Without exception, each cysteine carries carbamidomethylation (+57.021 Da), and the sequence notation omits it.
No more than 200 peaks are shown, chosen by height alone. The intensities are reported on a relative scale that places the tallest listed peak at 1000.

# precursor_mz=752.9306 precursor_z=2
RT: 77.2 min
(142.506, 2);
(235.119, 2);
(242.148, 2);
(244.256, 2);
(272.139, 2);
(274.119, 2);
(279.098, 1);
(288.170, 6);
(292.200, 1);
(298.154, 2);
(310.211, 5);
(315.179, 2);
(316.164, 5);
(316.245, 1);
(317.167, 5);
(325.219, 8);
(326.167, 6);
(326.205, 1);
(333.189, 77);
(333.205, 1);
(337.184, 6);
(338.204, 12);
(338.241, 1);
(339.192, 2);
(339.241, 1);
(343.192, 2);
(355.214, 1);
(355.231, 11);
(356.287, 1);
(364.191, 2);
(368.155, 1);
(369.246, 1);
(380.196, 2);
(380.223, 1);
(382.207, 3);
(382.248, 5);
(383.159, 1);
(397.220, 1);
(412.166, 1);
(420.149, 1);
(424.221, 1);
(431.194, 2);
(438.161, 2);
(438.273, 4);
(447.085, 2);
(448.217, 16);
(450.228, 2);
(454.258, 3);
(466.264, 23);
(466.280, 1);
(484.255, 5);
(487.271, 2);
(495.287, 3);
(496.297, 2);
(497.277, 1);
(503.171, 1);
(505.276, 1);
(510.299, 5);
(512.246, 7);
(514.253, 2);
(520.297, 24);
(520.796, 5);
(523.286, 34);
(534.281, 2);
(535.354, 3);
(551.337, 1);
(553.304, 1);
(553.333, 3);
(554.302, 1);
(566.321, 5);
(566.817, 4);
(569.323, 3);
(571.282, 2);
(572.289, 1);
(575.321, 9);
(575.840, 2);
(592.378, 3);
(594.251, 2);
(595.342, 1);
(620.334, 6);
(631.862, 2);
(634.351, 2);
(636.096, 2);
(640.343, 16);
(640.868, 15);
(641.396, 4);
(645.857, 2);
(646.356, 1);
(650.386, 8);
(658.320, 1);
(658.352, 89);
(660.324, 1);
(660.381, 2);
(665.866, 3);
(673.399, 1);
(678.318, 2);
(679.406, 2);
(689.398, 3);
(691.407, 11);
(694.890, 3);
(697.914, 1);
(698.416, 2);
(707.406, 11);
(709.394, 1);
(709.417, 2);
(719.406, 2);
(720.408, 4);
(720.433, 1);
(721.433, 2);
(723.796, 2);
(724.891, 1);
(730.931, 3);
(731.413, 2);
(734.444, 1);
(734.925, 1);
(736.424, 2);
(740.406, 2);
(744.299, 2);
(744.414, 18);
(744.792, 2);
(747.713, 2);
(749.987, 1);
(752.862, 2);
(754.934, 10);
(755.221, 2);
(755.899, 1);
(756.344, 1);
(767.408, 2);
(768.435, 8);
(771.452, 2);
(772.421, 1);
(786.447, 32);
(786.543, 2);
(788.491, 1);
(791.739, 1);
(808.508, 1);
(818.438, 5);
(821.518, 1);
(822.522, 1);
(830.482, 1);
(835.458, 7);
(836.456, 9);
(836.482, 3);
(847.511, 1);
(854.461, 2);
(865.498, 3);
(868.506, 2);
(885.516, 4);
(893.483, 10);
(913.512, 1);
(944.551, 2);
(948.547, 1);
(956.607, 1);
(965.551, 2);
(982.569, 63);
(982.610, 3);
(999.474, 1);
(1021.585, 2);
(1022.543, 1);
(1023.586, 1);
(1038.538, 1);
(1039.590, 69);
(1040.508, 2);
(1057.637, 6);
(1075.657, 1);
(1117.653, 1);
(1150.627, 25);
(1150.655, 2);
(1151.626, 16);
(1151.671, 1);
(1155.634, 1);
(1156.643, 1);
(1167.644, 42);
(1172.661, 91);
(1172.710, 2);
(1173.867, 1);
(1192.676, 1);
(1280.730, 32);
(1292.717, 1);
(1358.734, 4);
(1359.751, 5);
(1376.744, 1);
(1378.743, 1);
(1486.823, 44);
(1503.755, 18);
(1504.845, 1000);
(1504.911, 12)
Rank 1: (pyro)-QLLQGPVKPLDWK - 99%
Molecular formula: C72H113N17O18
Calculated mass: 1503.8449 Da
Matched intensity: 83%
Backbone bonds with an ion: 11 of 12
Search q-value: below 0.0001
Precursor neutral mass: 1503.847 Da
Residues the ladder does not order: Q1-L2
Annotation: a3 = 310.211, y2-H2O = 315.179, y2-NH3 = 316.164, internal PVK = 325.219, internal PLD = 326.167, y2 = 333.189, b3 = 338.204, internal LLQ = 355.231, internal QGPV = 382.207, y3-NH3 = 431.194, y3 = 448.217, b4 = 466.264, a5 = 495.287, b5-H2O = 505.276, internal PLDW = 512.246, y9^2 = 520.297, y9^2 isotope = 520.796, b5 = 523.286, internal PVKPL = 535.354, y10-H2O^2 = 575.321, b6 = 620.334, y11-H2O^2 = 631.862, y5-H2O = 640.343, y11^2 = 640.868, internal PVKPLD = 650.386, y5 = 658.352, a7 = 691.407, b7 = 719.406, prec-NH3^2 = 744.414, y6-H2O = 768.435, y6 = 786.447, b8-NH3 = 830.482, y7 = 885.516, b9 = 944.551, y8 = 982.569, y9-H2O = 1021.585, y9 = 1039.590, b10 = 1057.637, y10-NH3 = 1150.627, y10-NH3 isotope = 1151.626, b11-NH3 = 1155.634, b11-NH3 isotope = 1156.643, y10 = 1167.644, b11 = 1172.661, y11 = 1280.730, b12 = 1358.734, prec = 1504.845

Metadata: The proteins were cleaved with trypsin. Acquisition was done on timsTOF Pro.